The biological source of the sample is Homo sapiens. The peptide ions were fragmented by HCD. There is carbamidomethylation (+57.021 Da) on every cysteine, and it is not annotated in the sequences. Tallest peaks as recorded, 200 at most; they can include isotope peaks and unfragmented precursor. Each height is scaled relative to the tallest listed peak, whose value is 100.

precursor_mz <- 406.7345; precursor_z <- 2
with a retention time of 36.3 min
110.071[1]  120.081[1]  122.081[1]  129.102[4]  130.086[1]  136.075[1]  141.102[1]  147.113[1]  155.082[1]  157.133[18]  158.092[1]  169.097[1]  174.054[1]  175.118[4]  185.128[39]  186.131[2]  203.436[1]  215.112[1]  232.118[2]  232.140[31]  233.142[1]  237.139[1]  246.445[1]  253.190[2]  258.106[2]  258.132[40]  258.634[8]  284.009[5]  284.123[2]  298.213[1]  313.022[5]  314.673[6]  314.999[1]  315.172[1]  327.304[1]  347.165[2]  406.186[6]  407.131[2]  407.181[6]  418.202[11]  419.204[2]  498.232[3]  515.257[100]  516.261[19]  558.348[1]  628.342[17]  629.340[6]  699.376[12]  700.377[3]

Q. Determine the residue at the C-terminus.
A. R (arginine).

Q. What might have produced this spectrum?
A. LALPADGR
Confidence: high
Competing matches: none

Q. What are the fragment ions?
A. 141.102 -> PA-CO internal | 157.133 -> a2 | 158.092 -> y1-NH3 | 169.097 -> PA internal | 175.118 -> y1 | 185.128 -> b2 | 186.131 -> b2 M+1 | 215.112 -> y2-NH3 | 232.140 -> y2 | 233.142 -> y2 M+1 | 258.132 -> y5++ | 258.634 -> y5++ M+1 | 284.123 -> PAD internal | 298.213 -> b3 | 314.673 -> y6++ | 315.172 -> y6++ M+1 | 347.165 -> y3 | 418.202 -> y4 | 419.204 -> y4 M+1 | 498.232 -> y5-NH3 | 515.257 -> y5 | 516.261 -> y5 M+1 | 628.342 -> y6 | 699.376 -> y7 | 700.377 -> y7 M+1

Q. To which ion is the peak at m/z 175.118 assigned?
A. The m/z 175.118 peak is y1, meaning the last residue (R), charge 1+.

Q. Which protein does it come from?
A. Catechol O-methyltransferase domain-containing protein 1 (COMTD1, Q86VU5), residues 122 to 129.

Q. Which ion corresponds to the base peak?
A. The peak at m/z 515.257 is y5: the last 5 residues (PADGR), charge 1+.